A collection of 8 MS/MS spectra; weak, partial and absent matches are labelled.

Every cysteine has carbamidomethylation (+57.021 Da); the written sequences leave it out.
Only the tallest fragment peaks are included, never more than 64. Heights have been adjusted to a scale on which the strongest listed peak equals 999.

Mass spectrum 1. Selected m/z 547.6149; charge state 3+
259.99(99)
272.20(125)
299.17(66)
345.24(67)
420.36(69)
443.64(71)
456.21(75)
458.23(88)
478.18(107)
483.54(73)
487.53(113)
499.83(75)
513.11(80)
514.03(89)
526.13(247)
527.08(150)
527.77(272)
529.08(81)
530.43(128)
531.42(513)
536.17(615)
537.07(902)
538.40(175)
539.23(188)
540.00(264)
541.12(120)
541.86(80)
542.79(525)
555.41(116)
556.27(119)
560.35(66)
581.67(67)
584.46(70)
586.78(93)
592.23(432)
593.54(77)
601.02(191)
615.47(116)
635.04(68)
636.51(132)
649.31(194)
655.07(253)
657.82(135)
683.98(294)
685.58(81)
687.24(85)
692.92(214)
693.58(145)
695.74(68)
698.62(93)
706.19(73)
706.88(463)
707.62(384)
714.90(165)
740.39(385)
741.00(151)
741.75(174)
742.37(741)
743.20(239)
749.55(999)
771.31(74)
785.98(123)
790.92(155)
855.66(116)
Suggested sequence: unidentified

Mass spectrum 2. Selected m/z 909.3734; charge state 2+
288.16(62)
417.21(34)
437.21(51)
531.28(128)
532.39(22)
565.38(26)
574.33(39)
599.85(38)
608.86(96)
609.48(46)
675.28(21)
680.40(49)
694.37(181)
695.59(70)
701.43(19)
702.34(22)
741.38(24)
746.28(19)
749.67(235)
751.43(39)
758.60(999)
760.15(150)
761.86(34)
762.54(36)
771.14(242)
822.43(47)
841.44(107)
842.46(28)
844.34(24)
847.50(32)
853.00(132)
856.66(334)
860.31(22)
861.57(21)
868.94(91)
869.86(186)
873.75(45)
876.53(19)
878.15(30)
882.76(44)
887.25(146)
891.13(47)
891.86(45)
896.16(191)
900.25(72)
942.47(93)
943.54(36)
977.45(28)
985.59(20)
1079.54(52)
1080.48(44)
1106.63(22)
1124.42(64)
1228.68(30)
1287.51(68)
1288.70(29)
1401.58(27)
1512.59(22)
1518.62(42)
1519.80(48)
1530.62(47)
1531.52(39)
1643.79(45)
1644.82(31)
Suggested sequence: not identified

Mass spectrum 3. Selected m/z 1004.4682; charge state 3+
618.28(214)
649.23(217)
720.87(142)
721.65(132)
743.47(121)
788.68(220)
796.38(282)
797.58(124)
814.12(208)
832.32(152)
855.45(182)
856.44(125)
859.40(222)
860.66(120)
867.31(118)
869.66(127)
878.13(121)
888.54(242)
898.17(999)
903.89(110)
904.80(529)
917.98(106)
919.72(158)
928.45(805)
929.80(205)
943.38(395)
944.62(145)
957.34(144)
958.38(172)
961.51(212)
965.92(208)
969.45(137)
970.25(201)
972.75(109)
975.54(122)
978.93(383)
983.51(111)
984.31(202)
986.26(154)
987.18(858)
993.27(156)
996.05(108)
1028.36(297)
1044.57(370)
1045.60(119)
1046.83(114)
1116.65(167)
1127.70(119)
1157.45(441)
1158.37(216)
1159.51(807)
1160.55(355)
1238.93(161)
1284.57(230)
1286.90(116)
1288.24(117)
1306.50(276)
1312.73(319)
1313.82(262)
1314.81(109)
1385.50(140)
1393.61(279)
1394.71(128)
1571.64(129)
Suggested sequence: none found

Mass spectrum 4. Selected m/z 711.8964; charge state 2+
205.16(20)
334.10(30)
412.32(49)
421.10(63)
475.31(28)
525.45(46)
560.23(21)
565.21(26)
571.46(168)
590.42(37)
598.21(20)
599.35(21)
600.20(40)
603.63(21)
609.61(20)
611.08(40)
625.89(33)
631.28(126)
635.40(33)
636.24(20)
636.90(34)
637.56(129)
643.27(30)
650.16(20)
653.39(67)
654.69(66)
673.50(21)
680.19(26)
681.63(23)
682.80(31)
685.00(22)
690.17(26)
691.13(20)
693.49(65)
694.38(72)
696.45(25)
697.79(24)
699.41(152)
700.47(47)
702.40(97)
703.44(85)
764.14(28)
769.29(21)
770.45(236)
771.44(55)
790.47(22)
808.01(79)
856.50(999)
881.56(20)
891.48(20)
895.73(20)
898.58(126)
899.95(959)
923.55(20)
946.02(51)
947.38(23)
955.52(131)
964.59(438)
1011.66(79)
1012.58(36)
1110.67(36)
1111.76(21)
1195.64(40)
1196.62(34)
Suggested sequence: PSQVLQPLWAAGR [0.85]; else LIAQARS[+79.9663]AASKVK [0.10]
Another sequence also explains some of the peaks.
Elemental formula: C65H103N19O17 | Calculated monoisotopic mass: 1421.7779 Da | Intensity explained: 16% | Cleavages seen: 6 of 12
Peak assignments for the leading candidate: 560.23 [y5], 673.50 [y6 +L], 770.45 [y7 +P], 898.58 [y8 +Q], 1011.66 [y9 +L], 1110.67 [y10 +V], 412.32 [b4], 525.45 [b5 +L], 653.39 [b6 +Q], 881.56 [y8-NH3], 635.40 [b6-H2O], 771.44 [y7 isotope], 1012.58 [y9 isotope], 1111.76 [y10 isotope]

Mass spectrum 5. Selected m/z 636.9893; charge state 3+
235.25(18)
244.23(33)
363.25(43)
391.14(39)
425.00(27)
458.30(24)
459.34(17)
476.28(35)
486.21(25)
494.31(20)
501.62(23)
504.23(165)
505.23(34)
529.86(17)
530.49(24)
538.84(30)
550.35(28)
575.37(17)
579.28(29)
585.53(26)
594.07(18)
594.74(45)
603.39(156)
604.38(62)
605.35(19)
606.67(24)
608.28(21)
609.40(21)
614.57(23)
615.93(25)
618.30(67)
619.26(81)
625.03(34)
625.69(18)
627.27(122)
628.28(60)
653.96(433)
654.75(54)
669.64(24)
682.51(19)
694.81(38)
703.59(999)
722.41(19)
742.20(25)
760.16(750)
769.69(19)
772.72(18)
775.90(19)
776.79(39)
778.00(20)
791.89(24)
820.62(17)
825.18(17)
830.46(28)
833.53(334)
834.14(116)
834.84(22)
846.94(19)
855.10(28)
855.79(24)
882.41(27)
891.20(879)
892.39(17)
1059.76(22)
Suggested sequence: no peptide assigned

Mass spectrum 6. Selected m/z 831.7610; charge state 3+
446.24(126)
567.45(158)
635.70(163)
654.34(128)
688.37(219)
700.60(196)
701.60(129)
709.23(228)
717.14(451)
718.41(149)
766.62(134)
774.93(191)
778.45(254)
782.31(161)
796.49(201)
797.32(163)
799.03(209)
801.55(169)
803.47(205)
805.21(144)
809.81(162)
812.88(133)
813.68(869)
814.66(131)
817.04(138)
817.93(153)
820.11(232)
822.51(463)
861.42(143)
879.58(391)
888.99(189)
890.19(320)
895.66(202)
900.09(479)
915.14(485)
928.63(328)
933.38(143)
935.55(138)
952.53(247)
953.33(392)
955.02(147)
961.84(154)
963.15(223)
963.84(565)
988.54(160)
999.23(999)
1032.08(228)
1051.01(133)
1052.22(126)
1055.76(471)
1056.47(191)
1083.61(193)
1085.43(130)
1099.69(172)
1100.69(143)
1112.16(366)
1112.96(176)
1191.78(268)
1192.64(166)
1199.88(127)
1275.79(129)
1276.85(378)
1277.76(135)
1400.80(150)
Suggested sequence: not identified

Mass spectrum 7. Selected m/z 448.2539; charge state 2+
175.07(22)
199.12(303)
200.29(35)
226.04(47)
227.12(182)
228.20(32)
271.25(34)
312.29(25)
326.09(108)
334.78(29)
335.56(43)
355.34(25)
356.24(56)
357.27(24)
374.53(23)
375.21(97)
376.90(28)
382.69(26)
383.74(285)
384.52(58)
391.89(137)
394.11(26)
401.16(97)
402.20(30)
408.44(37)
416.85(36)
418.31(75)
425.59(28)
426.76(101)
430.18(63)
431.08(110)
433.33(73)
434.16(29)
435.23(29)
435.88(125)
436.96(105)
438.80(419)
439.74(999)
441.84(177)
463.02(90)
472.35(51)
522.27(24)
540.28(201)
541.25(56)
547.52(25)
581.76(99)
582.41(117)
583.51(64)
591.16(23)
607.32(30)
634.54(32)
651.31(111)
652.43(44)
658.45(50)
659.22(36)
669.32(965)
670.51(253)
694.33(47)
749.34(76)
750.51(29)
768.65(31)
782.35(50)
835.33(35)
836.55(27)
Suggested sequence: NIKIIS[+79.9663]K [0.60]; else IIEGGAAHK [0.20]
Another sequence also explains some of the peaks.
Peak assignments for the leading candidate: 540.28 [y4], 356.24 [b3 +NIK], 582.41 [b5 +II], 749.34 [b6 +S[+79.9663]], 375.21 [b6++], 522.27 [y4-H2O], 651.31 [b6-H3PO4 or y5-NH3], 438.80 [prec-H2O++], 541.25 [y4 isotope], 750.51 [b6 isotope]

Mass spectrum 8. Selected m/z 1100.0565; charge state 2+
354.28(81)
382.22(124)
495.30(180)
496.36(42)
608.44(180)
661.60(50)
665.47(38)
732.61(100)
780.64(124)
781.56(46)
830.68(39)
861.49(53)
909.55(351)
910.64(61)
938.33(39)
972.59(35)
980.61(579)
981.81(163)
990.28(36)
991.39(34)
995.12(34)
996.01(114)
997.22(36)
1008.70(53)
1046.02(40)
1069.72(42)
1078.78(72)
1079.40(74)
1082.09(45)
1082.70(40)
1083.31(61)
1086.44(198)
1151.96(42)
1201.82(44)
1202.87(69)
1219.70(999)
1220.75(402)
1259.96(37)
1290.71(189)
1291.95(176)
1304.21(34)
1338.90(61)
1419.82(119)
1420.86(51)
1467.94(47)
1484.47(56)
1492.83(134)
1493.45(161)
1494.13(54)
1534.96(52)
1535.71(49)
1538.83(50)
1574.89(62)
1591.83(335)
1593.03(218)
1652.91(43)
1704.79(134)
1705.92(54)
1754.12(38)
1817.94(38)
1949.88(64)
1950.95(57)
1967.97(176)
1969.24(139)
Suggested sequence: no confident match

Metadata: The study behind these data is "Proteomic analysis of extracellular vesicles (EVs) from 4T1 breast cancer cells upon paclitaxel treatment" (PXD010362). The biological material was derived from Mus musculus. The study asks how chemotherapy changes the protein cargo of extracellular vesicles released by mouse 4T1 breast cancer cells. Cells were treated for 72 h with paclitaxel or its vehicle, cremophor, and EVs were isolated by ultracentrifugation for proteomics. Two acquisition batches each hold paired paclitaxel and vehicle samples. Source instrument: LTQ Orbitrap Elite. MS2 resolution: low (0.5 m/z tolerance).